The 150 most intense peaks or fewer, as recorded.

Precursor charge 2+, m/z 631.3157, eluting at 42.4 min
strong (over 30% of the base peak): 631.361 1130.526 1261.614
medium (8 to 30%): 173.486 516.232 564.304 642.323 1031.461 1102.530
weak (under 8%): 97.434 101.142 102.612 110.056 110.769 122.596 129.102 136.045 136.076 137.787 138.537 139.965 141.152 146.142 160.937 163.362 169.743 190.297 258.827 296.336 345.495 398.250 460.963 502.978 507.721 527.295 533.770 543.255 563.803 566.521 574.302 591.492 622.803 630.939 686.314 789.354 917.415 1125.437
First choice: RLQEDM(+15.99)QNVL 0.99
Chemical formula: C51H88N16O19S; Calculated mass: 1260.6132 Da; Cleavages seen: 7 of 9; Source protein: Acyl-CoA-binding domain-containing protein 5 (ACBD5, Q5T8D3); Location: 455-464; Measured neutral mass: 1260.617 Da
What each peak is: 398.250 -> b3 +RLQ, 527.295 -> b4 +E, 642.323 -> b5 +D, 789.354 -> b6 +M(+15.99), 917.415 -> b7 +Q, 1031.461 -> b8 +N, 516.232 -> b8 2+, 1130.526 -> b9 +V, 507.721 -> b8-NH3 2+, 1102.530 -> a9, 622.803 -> parent-NH3 2+, 1261.614 -> parent

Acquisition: Organism: Homo sapiens. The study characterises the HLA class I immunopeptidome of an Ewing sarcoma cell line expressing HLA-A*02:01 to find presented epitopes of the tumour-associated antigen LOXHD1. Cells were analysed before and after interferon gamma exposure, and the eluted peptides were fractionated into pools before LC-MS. Recorded for this sample: run type: fraction series; strain: SK-N-MC expressing HLA-A*02:01; material: cells; health: Ewing sarcoma; treatment: untreated; extract: HLA class I peptides (bb7.2 immunoprecipitation); fraction: 10. These are peptides measured without any protease digest. The data come from Orbitrap Fusion.